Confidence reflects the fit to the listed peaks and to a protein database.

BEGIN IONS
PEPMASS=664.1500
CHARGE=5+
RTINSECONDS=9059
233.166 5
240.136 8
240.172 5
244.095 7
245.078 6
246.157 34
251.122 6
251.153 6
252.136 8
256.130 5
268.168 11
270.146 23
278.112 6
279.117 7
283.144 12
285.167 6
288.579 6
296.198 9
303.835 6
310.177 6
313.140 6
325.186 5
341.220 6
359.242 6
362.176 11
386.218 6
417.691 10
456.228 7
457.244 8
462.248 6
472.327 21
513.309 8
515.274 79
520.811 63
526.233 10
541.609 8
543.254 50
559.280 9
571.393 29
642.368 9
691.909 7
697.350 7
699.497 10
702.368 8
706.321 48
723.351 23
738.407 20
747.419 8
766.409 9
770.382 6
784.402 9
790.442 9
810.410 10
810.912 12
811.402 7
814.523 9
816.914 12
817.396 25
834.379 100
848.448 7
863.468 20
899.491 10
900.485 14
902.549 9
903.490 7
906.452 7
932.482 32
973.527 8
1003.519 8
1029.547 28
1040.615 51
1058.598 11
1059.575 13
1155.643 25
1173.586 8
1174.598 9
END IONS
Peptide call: QREEYQPATPGLGMFVEVKDPEDKVILAR selected as M+1 [high]
Modifications: none
Molecular formula: C147H235N39O46S
Calculated monoisotopic mass: 3314.6969 Da
Intensity explained: 53%
Source protein: Transmembrane emp24 domain-containing protein 9 (TMED9, Q9BVK6)
Measured neutral mass: 3315.714 Da (M+1 peak)
Identified fragments:
245.078 ED internal
246.157 y(2)
251.122 MF-CO internal
252.136 PAT-H2O internal
256.130 TPG internal
268.168 PGL internal
270.146 PAT internal
279.117 MF internal
285.167 b(2)
325.186 PGLG internal
359.242 y(3)
386.218 a(3)
417.691 b(6) 2+
456.228 PGLGM internal
472.327 y(4)
520.811 y(9) 2+
526.233 b(4)-NH3
543.254 b(4)
571.393 y(5)
642.368 y(11) 2+
691.909 y(12) 2+
699.497 y(6)
706.321 b(5)
738.407 y(20) 3+
747.419 y(13)-H2O 2+
814.523 y(7)
834.379 b(6)
973.527 y(17) 2+
1040.615 y(9)
1155.643 y(10)

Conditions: The material is from Homo sapiens. The sample: material: colon mucosa biopsy (sigmoid); clinical group: ulcerative colitis (non-inflamed tissue); method: nanoLC C18, Q Exactive Plus, positive DDA, label-free. Digest: trypsin. Fragmentation | HCD.